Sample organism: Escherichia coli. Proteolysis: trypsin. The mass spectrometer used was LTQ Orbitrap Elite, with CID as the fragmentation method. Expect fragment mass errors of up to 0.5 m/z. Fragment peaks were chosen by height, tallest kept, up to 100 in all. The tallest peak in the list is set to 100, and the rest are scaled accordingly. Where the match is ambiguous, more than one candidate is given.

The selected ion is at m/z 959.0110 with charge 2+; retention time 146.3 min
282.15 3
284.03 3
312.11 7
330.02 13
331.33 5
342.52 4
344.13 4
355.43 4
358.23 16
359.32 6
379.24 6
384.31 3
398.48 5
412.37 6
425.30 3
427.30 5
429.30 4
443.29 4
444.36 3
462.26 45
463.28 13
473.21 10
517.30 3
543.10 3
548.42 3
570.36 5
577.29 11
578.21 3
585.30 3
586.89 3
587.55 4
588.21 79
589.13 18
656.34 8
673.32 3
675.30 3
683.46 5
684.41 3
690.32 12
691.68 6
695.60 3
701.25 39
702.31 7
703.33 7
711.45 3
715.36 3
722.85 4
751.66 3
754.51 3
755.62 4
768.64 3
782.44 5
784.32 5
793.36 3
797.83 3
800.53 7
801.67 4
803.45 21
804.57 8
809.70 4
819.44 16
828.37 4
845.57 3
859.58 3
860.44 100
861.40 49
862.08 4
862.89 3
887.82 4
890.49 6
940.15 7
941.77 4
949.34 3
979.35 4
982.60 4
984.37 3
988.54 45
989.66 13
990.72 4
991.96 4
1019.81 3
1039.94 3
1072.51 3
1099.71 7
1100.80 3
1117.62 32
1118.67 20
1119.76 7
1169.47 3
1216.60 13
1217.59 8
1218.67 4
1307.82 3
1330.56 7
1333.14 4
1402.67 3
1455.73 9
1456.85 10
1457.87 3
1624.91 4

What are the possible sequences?
#1 [-17.0265]-QFVDDLVEKGLLDSVTR (0.99)

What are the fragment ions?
{"330.02": "a3", "358.23": "b3 or y3-NH3", "462.26": "y4", "463.28": "y4 M+1", "473.21": "b4", "577.29": "y5", "578.21": "y5 M+1", "588.21": "b5", "589.13": "b5 M+1", "690.32": "y6", "701.25": "b6", "702.31": "b6 M+1", "722.85": "y13(2+)", "782.44": "b7-H2O", "803.45": "y7", "804.57": "y7 M+1", "860.44": "y8", "861.40": "y8 M+1", "988.54": "y9", "989.66": "y9 M+1", "1117.62": "y10", "1118.67": "y10 M+1", "1216.60": "y11", "1217.59": "y11 M+1", "1455.73": "b13", "1456.85": "b13 M+1"}

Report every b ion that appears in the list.
b4, b5, b6 and b13.